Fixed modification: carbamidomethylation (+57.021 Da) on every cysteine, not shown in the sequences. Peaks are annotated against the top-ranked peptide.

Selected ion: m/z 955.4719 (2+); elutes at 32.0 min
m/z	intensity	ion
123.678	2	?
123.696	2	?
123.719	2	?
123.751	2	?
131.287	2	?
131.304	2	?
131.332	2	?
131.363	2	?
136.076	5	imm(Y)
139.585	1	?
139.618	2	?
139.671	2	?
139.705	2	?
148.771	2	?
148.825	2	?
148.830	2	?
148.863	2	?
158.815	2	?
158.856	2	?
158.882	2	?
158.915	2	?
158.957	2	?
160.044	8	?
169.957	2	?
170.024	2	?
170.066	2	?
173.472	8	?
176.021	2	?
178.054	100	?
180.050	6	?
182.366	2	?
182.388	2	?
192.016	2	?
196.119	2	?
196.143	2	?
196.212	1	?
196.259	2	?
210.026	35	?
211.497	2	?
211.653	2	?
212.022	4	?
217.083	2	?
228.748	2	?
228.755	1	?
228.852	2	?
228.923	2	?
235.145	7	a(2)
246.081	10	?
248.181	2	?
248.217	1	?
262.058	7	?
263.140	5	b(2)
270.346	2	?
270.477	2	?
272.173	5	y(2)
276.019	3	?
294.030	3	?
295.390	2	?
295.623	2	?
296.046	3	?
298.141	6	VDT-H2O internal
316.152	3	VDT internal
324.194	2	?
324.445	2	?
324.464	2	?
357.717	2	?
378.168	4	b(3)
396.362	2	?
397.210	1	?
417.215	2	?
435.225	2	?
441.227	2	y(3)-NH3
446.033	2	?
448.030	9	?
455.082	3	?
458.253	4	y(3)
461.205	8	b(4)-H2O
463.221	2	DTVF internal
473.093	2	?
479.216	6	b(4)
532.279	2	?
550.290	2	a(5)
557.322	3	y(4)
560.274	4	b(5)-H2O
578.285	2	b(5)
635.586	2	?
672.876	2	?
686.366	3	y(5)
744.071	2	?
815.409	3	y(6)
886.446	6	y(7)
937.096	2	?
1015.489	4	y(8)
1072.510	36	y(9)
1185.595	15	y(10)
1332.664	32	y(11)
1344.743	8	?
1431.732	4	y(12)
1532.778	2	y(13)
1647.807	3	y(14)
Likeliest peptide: YVDTVFIGEAEEVWPR
Conf.: very strong, 99%
Other contenders: none in contention
Mods: none; Chemical formula: C89H128N20O27; Calculated monoisotopic mass: 1908.9258 Da; Explained intensity: 36%; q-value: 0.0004; Protein: Putative bacteriochlorophyllide d C-12(1)-methyltransferase (KsCSTR_20980, Q1Q2X1); Residues: 111-126; Protein's organism: Kuenenia stuttgartiensis; Precursor neutral mass: 1908.929 Da; Residues whose order the peaks leave open: Y1-V2, P15-R16

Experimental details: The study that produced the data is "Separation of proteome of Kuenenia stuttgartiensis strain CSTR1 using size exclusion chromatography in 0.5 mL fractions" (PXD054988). Derived from Candidatus Kuenenia stuttgartensis. The sample: run type: fraction series; strain: CSTR1; material: cell extract; extract: size exclusion fraction F18 (0.5 mL); fraction: F18. Cleavage enzyme: trypsin. Peptides were fragmented with HCD and the spectra were recorded on Orbitrap Fusion.